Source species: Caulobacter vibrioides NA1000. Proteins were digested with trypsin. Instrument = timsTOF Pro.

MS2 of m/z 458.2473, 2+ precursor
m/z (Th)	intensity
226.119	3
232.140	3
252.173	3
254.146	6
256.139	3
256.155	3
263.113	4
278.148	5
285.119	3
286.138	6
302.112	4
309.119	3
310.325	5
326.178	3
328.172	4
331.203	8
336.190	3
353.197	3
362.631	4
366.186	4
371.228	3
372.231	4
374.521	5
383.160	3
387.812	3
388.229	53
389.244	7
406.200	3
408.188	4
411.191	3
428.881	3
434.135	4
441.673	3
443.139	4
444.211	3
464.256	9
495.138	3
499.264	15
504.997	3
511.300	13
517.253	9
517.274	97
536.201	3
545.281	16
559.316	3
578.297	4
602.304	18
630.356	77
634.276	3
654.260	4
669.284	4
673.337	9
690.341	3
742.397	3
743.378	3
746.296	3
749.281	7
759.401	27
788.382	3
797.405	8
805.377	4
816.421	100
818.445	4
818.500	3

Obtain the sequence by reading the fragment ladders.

With a charge of 2+, the precursor at m/z 458.2473 amounts to 914.480 Da as a neutral molecule.

The y series is read from the C-terminus and starts from water plus a proton (19.018):
y2 232.140: +213.122 = a mass that would fit G + R, or N + V
y3 331.203: +99.063 = V
y4 388.229: +57.026 = G
y5 517.274: +129.045 = E
y6 630.356: +113.082 = L/I
y7 759.401: +129.045 = E
y8 816.421: +57.020 = G
Step from the final y ion to the whole peptide (MH+): 99.07 = V

Putting the steps together: VGELEGV{213.122}. This is not a full sequence. L is written for L/I.

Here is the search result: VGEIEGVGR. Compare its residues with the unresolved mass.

213.122 Da is GR, whose residues add up to 213.123.
Total: 914.482 Da calculated, 914.480 Da from the precursor.

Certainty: 99%
Peak identities:
y8 816.421
y5 517.274
y6 630.356
y4 388.229
y7 759.401
y5-H2O 499.264
y3 331.203
b3 286.138
y2 232.140